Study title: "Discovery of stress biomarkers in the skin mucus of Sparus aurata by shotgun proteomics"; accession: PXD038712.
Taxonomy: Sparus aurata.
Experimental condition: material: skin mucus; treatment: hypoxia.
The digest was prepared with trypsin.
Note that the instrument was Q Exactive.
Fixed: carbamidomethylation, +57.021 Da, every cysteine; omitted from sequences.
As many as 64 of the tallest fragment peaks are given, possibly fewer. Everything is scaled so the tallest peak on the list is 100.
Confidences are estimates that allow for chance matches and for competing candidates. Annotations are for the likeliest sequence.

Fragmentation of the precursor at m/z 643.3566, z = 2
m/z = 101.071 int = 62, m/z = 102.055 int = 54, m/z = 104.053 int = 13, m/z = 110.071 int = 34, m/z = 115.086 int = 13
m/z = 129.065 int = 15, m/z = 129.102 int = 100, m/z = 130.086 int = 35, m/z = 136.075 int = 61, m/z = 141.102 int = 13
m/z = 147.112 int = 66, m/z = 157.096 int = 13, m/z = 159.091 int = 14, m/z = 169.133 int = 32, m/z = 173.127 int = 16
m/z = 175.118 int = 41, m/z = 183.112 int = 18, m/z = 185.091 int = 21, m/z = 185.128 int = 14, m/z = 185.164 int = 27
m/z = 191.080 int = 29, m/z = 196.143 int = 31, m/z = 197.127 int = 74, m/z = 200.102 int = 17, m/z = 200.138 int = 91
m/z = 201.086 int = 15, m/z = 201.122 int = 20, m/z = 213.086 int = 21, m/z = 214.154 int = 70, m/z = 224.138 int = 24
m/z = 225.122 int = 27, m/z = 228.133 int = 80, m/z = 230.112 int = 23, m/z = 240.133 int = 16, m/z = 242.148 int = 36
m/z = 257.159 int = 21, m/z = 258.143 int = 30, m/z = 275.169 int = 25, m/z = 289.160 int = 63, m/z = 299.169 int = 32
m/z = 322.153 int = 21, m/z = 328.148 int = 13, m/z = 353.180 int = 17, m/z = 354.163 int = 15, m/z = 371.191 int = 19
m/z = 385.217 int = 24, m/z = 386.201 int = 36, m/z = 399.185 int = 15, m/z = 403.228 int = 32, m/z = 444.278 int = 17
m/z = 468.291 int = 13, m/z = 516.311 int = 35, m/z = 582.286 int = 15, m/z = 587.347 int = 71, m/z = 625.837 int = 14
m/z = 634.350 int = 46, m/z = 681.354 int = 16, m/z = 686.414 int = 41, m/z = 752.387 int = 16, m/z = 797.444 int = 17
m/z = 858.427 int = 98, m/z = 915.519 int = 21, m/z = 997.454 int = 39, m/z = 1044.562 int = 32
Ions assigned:
m/z 147.112: y1 +K
m/z 275.169: y2 +Q
m/z 403.228: y3 +Q
m/z 516.311: y4 +L
m/z 587.347: y5 +A
m/z 686.414: y6 +V
m/z 915.519: y8 +TQ
m/z 1044.562: y9 +E
m/z 242.148: b2 +QL
m/z 371.191: b3 +E
m/z 129.102: y1-H2O
m/z 130.086: y1-NH3
m/z 257.159: y2-H2O
m/z 258.143: y2-NH3
m/z 385.217: y3-H2O
m/z 386.201: y3-NH3
m/z 797.444: y7-NH3
m/z 224.138: b2-H2O
m/z 225.122: b2-NH3
m/z 353.180: b3-H2O
m/z 354.163: b3-NH3
m/z 582.286: b5-H2O
m/z 681.354: b6-H2O
m/z 752.387: b7-H2O
m/z 101.071: a1
m/z 214.154: a2
m/z 634.350: prec-H2O^2+
m/z 299.169: internal-QVA
m/z 102.055: E immonium
Call: QLETQVALQQK - 0.99
Molecular formula: C55H96N16O19
Error: -4.0 ppm
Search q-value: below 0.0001
Protein: Nucleoprotein TPR (TPR, A0A671WMD6)
Position in protein: 852-862
Taxon: Sparus aurata
Order not shown by the fragments: Q1-L2, T4-Q5